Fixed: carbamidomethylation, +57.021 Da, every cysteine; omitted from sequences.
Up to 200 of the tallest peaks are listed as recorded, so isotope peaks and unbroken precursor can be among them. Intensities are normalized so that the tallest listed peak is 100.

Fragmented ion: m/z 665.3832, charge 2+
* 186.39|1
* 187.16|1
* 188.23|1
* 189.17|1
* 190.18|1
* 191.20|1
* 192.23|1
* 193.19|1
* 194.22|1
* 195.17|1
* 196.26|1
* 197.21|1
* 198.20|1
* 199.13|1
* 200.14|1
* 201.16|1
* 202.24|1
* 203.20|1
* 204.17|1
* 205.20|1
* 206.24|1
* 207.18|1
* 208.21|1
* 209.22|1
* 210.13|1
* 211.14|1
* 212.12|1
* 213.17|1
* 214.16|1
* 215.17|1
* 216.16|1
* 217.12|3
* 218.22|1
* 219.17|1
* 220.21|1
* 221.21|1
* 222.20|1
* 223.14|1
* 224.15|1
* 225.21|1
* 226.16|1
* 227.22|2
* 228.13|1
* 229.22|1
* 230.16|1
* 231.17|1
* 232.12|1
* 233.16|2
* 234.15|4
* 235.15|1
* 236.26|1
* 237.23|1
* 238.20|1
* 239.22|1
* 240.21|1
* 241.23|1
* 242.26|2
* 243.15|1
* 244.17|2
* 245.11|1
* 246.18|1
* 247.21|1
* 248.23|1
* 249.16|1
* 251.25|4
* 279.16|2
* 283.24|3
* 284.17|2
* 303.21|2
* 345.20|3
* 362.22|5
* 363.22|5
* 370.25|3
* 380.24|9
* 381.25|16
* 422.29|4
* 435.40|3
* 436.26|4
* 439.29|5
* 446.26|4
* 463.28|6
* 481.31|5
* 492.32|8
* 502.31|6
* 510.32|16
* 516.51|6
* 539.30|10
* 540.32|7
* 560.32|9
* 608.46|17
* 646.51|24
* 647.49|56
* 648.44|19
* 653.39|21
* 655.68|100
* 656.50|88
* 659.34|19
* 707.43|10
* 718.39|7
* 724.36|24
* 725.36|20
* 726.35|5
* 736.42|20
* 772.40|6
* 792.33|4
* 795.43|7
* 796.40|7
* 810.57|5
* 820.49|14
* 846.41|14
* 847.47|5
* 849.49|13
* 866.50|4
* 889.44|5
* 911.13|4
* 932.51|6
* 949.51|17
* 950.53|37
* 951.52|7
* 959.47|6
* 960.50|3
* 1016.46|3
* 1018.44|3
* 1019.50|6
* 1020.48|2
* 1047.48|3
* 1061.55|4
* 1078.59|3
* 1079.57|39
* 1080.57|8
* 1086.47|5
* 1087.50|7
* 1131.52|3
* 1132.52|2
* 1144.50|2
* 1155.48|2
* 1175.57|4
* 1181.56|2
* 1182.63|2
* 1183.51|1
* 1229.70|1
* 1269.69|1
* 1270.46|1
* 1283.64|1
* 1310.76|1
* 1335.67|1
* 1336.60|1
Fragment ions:
m/z 284.17: y2 +EK(+8.01)
m/z 381.25: y3 +P
m/z 510.32: y4 +E
m/z 736.42: y6 +II
m/z 849.49: y7 +L
m/z 950.53: y8 +T
m/z 1079.57: y9 +E
m/z 608.46: y10²⁺ +K(+8.01)
m/z 251.25: b2 +NK(+8.01)
m/z 380.24: b3 +E
m/z 481.31: b4 +T
m/z 707.43: b6 +LI
m/z 820.49: b7 +I
m/z 949.51: b8 +E
m/z 1175.57: b10 +PE
m/z 492.32: y4-H2O
m/z 718.39: y6-H2O
m/z 1061.55: y9-H2O
m/z 233.16: b2-H2O
m/z 234.15: b2-NH3
m/z 362.22: b3-H2O
m/z 463.28: b4-H2O
m/z 951.52: y8 M+1
m/z 1080.57: y9 M+1
Match: NK(+8.01)ETLIIEPEK(+8.01)
Probability: 0.99
Close rivals: -
Modifications: a heavy SILAC label on K2 and a heavy SILAC label on K11
Chemical formula: C46[13C]12H100N10[15N]4O20
Error: -0.3 ppm
Share of listed intensity explained: 31%
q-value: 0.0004
Protein: Protein phosphatase 1 regulatory subunit 12A (PPP1R12A, O14974)
Protein positions: 319-329
Taxon: Homo sapiens
Residues whose order the peaks leave open: none

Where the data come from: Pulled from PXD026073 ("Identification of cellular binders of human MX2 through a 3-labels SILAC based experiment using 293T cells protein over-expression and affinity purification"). The analysed material came from Homo sapiens. The digestion used trypsin. Recorded on LTQ Orbitrap Velos. The fragment scans are low resolution (about ±0.5 m/z).